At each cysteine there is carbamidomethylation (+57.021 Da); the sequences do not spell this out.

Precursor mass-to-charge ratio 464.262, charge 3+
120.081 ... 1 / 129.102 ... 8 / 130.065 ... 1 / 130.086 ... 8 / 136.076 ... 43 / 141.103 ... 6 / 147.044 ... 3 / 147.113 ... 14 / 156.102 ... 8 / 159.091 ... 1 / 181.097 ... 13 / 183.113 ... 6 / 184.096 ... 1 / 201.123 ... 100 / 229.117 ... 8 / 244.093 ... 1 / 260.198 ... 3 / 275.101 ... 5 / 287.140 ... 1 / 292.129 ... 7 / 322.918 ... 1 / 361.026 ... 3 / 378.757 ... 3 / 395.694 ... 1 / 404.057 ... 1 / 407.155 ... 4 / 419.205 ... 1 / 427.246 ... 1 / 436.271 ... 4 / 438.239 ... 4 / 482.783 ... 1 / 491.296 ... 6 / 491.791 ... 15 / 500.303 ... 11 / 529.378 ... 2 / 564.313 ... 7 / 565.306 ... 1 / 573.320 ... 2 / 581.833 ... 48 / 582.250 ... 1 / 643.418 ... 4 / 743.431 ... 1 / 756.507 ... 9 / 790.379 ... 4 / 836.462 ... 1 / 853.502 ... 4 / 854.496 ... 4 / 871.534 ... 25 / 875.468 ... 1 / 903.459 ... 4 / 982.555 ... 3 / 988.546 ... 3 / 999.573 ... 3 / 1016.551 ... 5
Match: DIYQDLNRLLK (almost certain, 99%)
Modified residues: none
Elemental formula: C62H103N17O19
Monoisotopic mass: 1389.7616 Da
Cleavages seen: 8 of 10
Source protein: DNA mismatch repair protein Msh2 (MSH2, P43246)
Position in protein: 236-246
Taxon: Homo sapiens
Neutral mass: 1389.764 Da
Peak identities:
  201.123 a2
  581.833 y9 2+
  136.076 immonium Y
  871.534 y7
  491.791 y8-NH3 2+
  147.113 y1
  500.303 y8 2+
  756.507 y6
  129.102 y1-H2O
  229.117 b2
  130.086 y1-NH3
  292.129 int(YQ)
  491.296 y8-H2O 2+
  436.271 y7 2+
  643.418 y5
  407.155 int(YQD)
  260.198 y2
  378.757 y6 2+
  982.555 y8-NH3
  573.320 y9-NH3 2+
  529.378 y4
  244.093 int(QD)

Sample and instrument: Material from Homo sapiens was analysed. Digestion was done with trypsin. Peptide fragmentation: HCD.